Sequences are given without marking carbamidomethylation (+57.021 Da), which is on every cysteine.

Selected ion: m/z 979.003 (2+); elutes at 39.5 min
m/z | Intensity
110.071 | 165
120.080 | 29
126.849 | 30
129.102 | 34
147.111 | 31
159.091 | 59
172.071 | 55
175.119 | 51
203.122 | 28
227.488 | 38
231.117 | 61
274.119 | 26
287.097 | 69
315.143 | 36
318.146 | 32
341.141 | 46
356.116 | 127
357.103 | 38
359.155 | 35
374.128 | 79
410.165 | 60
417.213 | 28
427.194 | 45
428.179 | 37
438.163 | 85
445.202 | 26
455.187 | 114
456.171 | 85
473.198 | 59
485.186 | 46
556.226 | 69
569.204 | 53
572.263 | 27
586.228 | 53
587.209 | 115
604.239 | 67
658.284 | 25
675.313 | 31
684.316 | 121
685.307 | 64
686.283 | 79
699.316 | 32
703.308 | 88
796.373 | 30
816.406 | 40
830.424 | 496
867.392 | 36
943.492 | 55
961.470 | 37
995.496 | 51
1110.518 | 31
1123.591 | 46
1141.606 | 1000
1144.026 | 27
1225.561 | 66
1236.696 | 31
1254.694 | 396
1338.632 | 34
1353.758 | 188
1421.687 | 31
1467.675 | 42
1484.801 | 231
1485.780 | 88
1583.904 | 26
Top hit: NGDSVMVLPTIPEEEAKK [0.99]
PTMs: none; Elemental formula: C84H141N21O30S; Monoisotopic mass: 1955.9874 Da; Backbone bonds with an ion: 9 of 17; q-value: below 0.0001; From protein: Peroxiredoxin-6 (PRDX6, O77834); Organism: Bos taurus; Stretches of unproven order: N1-G2, P9-I11, P12-K17
Fragment annotation:
| m/z | ion |
|---|---|
| 129.102 | y1-H2O |
| 147.111 | y1 |
| 172.071 | b2 |
| 203.122 | internal VM-CO |
| 231.117 | internal VM |
| 287.097 | b3 |
| 318.146 | internal SVM |
| 356.116 | b4-H2O |
| 357.103 | b4-NH3 |
| 359.155 | internal GDSV |
| 374.128 | b4 |
| 417.213 | internal SVMV |
| 445.202 | a5 |
| 455.187 | b5-H2O |
| 456.171 | b5-NH3 |
| 473.198 | b5 |
| 485.186 | internal PEEE |
| 556.226 | internal PEEEA |
| 586.228 | b6-H2O |
| 587.209 | b6-NH3 |
| 604.239 | b6 |
| 675.313 | a7 |
| 684.316 | internal PEEEAK |
| 686.283 | b7-NH3 |
| 703.308 | b7 |
| 830.424 | y7 |
| 1123.591 | y10-H2O |
| 1141.606 | y10 |
| 1236.696 | y11-H2O |
| 1254.694 | y11 |
| 1353.758 | y12 |
| 1484.801 | y13 |

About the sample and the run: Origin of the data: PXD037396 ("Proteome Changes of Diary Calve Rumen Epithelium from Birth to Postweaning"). Organism of origin: Bos taurus. The sample: strain: Holstein; material: rumen epithelium. The proteins underwent trypsin digestion. Mass spectrometer: Q Exactive HF. Fragmentation method: HCD.